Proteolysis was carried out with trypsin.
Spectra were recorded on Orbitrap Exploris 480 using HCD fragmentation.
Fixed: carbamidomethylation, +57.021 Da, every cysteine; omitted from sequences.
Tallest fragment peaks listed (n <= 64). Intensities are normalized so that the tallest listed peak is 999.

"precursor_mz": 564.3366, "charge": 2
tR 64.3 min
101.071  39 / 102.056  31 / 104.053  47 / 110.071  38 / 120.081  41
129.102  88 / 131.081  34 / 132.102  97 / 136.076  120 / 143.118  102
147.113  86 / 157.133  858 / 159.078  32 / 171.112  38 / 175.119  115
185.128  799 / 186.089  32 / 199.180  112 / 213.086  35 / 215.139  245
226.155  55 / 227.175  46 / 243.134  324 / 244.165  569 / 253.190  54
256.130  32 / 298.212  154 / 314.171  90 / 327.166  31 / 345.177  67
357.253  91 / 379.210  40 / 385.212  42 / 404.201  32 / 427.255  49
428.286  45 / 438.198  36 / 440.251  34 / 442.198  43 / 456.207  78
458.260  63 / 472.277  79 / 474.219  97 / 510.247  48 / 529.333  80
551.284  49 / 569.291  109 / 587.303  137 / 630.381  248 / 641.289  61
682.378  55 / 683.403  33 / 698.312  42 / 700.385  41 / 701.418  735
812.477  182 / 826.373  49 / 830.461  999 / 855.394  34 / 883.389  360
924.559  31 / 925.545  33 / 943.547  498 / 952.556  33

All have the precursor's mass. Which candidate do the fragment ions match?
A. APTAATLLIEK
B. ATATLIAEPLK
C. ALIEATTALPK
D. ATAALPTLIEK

ALIEATTALPK, candidate C. Matched b and y ion counts: 1 for A, 4 for B, 14 for C and 1 for D.

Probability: 0.99
Fragment annotation:
830.46: y8
157.13: a2
185.13: b2
701.42: y7
244.17: y2
943.55: y9
243.13: internal-IE
630.38: y6
215.14: internal-IE-CO
298.21: b3
199.18: internal-LI-CO
357.25: y3
314.17: internal-IEA
129.10: y1-H2O
147.11: y1
529.33: y5
472.28: y9++
345.18: internal-ATTA
226.16: y2-H2O
682.38: b7-H2O
427.26: b4
227.18: internal-LI
428.29: y4
700.39: b7
683.40: y7-H2O
102.06: immonium E
Apparently also in the isolation window: VAHAMMGQGII/2 at m/z 564.29, with y1 132.10, b2 171.11, b4 379.21, b5 510.25, b6 641.29, b7 698.31, b8 826.37, b9 883.39